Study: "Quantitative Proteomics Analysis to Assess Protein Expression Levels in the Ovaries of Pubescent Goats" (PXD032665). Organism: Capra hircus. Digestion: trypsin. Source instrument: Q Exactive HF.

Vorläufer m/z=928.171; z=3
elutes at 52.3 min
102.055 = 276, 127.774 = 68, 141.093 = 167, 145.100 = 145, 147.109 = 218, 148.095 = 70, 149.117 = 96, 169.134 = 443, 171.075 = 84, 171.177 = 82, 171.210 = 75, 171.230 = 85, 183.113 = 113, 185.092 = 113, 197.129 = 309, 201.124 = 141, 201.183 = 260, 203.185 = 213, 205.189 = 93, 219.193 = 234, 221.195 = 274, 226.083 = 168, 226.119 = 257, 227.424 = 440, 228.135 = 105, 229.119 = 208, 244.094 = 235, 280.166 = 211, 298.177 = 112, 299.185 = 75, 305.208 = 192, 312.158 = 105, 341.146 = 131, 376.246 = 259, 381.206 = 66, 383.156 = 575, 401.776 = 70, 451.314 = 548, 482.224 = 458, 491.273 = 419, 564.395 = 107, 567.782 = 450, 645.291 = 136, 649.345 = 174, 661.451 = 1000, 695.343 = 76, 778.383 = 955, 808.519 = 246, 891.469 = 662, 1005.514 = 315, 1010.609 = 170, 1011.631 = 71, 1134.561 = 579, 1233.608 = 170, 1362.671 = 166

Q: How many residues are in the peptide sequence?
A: The peptide has 20 residues.

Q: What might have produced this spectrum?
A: [iTRAQ8plex]-ADGTEINEVEVDPVTTFPLK[iTRAQ8plex]
Chance of being right: 99%

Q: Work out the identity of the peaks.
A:
- 102.055: imm. E
- 169.134: internal PV-28
- 183.113: internal VT-18
- 197.129: internal PV
- 201.124: internal VT
- 226.083: internal NE-18
- 228.135: internal IN
- 229.119: internal EV
- 244.094: internal NE
- 280.166: internal PVT-18
- 298.177: internal PVT
- 376.246: b1
- 451.314: y1
- 491.273: b2
- 564.395: y2
- 649.345: b4
- 661.451: y3
- 778.383: b5
- 808.519: y4
- 891.469: b6
- 1005.514: b7
- 1010.609: y6
- 1134.561: b8
- 1233.608: b9
- 1362.671: b10

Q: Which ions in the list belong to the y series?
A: y1, y2, y3, y4 and y6.

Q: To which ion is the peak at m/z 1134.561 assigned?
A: It is b8 at m/z 1134.561: the first 8 residues (ADGTEINE), charge 1+.

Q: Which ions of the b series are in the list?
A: b1, b2, b4, b5, b6, b7, b8, b9 and b10.